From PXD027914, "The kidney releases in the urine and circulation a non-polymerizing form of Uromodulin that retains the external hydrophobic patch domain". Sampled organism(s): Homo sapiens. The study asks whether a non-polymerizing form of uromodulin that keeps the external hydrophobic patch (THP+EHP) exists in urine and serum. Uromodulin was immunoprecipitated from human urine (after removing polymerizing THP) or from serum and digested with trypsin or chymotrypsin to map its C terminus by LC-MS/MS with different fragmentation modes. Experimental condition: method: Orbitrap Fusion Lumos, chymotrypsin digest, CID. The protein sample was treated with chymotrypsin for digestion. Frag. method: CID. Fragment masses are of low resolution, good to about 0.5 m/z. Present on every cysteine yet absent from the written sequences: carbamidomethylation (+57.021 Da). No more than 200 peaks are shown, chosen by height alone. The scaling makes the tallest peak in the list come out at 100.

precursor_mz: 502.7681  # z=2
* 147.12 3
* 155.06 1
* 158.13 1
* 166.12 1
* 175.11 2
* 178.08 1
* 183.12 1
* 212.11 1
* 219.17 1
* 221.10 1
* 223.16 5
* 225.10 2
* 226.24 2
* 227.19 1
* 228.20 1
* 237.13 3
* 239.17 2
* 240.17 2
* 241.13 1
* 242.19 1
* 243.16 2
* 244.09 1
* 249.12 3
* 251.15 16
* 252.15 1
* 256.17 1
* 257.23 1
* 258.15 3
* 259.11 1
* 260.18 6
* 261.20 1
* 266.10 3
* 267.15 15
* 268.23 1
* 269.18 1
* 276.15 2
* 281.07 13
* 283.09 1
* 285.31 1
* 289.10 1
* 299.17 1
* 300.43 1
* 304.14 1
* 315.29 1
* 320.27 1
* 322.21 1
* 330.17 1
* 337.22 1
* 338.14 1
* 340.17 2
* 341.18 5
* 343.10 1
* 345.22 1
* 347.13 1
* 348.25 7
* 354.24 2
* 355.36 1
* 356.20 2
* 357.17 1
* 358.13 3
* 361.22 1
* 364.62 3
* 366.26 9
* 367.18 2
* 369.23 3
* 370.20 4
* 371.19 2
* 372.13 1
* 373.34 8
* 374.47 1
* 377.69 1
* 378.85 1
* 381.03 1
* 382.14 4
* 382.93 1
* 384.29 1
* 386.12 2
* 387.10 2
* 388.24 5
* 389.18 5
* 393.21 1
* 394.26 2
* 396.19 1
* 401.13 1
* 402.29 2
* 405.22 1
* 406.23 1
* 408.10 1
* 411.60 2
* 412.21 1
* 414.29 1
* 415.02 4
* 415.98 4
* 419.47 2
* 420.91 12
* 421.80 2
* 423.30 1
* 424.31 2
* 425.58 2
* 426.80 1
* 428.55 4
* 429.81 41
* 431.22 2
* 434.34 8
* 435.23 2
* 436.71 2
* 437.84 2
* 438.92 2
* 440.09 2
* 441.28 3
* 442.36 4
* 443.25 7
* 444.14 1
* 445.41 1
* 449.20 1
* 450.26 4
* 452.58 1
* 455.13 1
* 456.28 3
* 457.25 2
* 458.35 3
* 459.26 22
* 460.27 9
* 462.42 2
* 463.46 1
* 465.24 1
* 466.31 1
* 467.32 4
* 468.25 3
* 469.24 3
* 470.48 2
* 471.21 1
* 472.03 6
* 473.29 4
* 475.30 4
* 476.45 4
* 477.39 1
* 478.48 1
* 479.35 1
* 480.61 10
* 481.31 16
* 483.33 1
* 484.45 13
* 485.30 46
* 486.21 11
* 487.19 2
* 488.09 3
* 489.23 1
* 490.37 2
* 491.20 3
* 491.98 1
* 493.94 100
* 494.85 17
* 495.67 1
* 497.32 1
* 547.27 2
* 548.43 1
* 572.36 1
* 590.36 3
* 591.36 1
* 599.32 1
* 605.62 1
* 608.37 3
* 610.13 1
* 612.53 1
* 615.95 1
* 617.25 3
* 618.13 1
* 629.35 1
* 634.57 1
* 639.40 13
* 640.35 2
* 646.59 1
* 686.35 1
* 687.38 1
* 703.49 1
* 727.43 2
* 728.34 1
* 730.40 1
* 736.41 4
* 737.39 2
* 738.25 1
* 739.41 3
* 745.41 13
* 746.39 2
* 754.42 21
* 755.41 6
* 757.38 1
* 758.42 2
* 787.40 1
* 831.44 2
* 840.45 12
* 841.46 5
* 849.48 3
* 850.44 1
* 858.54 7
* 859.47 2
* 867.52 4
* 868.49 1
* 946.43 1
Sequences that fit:
1) HLDHNKIQ, probability 0.99
Modified residues: none; Theoretical neutral mass: 1003.5199 Da; Explained intensity: 46%; Cleavages seen: 6 of 7; From protein: Biglycan (BGN, P21810); Taxon: Homo sapiens; Precursor neutral mass: 1003.522 Da; Residues whose order the peaks leave open: H4-N5
Peak annotations: 147.12 [y1]; 223.16 [a2]; 251.15 [b2]; 260.18 [y2]; 348.25 [b3-H2O]; 366.26 [b3]; 367.18 [b3 iso1]; 373.34 [b6(2+)]; 388.24 [y3]; 429.81 [b7(2+)]; 434.34 [y7(2+)]; 475.30 [a4]; 485.30 [b4-H2O or y4-NH3]; 493.94 [precursor-H2O(2+)]; 617.25 [b5]; 618.13 [b5 iso1]; 639.40 [y5]; 640.35 [y5 iso1]; 736.41 [y6-H2O]; 745.41 [b6]; 746.39 [b6 iso1]; 754.42 [y6]; 755.41 [y6 iso1]; 840.45 [b7-H2O]; 849.48 [y7-H2O]; 850.44 [y7-H2O iso1]; 858.54 [b7]; 859.47 [b7 iso1]; 867.52 [y7]; 868.49 [y7 iso1]